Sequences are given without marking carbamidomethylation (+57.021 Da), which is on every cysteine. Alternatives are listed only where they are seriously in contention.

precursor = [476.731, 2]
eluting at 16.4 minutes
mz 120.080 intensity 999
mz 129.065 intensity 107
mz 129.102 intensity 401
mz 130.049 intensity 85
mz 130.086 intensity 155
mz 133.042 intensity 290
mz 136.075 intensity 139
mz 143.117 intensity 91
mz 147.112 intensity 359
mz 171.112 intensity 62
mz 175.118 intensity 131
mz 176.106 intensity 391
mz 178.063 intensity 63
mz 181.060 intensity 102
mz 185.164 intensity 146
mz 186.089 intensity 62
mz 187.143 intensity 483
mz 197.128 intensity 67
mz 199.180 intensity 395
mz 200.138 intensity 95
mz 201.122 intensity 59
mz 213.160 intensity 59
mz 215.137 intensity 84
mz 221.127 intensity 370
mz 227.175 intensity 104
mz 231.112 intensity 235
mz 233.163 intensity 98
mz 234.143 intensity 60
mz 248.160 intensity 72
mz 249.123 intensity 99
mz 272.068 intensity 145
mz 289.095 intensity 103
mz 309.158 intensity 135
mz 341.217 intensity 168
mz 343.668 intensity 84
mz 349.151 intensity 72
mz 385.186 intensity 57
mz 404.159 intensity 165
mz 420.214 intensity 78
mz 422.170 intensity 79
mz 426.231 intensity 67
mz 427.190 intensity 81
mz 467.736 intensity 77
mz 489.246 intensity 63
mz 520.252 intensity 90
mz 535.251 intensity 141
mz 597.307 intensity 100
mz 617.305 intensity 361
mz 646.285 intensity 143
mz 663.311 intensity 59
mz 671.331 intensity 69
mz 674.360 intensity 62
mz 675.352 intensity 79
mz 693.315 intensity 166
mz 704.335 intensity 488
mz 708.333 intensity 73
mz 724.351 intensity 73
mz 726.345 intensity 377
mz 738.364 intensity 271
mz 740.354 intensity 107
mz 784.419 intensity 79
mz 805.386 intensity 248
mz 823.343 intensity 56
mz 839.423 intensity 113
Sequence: FTSPNQMK
Certainty: near certain, 99%
Modifications: none | Matched intensity: 39% | Bond coverage: 5 of 7 | Order taken from the database: N5-M7
Explained peaks:
y1 147.112
y4 520.252
y5 617.305
y5++ 309.158
y6 704.335
y7 805.386
b2 249.123
y1-H2O 129.102
y1-NH3 130.086
y6-H2O++ 343.668
b2-H2O 231.112
a2 221.127
internal SPNQ 427.190
F immonium 120.080

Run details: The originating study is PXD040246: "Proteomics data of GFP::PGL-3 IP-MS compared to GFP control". Sample species: Caenorhabditis elegans. Conditions of this sample: material: embryos; treatment: heat stress (26 °C); extract: GFP-Trap immunoprecipitation. Digestion of the proteins employed trypsin. Tandem mass spectra were obtained on Orbitrap Exploris 480 by means of HCD fragmentation.